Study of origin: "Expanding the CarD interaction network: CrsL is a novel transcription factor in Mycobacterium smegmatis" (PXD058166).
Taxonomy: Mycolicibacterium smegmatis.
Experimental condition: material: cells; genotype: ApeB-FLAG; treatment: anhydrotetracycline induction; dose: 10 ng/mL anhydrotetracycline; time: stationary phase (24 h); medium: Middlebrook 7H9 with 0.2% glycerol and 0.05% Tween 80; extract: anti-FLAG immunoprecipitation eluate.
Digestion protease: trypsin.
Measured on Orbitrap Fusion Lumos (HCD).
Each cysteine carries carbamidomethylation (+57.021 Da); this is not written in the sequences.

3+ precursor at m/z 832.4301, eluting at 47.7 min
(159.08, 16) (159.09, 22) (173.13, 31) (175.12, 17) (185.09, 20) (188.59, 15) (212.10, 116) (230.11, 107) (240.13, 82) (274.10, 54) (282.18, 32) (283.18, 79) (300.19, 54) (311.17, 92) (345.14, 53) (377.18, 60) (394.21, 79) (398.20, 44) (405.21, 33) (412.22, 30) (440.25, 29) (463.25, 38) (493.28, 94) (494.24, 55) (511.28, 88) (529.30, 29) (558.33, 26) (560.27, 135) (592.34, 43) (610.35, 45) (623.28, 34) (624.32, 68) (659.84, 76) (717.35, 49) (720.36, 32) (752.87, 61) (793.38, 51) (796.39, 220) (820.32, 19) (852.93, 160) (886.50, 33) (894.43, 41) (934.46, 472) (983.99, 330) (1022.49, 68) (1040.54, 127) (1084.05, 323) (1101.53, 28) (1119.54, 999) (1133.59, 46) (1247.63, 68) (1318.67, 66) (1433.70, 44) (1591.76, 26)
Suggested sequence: GATVSLVYLSADAKPGATGLESTMR, probability 0.99
Calculated monoisotopic mass: 2494.2737 Da
Precursor error: -2.1 ppm
Share of listed intensity explained: 88%
Bonds covered: 18 of 24
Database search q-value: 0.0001
Protein match: 3-oxoacyl-acyl-carrier protein reductase FabG4 (fabG4, I7G1P3)
Residues: 151-175
Species: Mycolicibacterium smegmatis
Measured neutral mass: 2494.268 Da
Annotation:
int SA 159.08
y1 175.12
b3-H2O 212.10
b3 230.11
int SAD 274.10
int VSL-H2O 282.18
int KPG 283.18
int VSL 300.19
b4-H2O 311.17
int SADA 345.14
b5-H2O 398.20
int DAKP 412.22
int SLVY 463.25
y4 494.24
b6-H2O 511.28
b6 529.30
y11 2+ 560.27
b7-H2O 610.35
y5 623.28
y12 2+ 624.32
y13 2+ 659.84
y14 2+ 717.35
y15 2+ 752.87
y7 793.38
y16 2+ 796.39
y17 2+ 852.93
b9-H2O 886.50
y8 894.43
y18 2+ 934.46
y19 2+ 983.99
y10 1022.49
y20 2+ 1040.54
y21 2+ 1084.05
y11-H2O 1101.53
y11 1119.54
y22 2+ 1133.59
y12 1247.63
y13 1318.67
y14 1433.70
y16 1591.76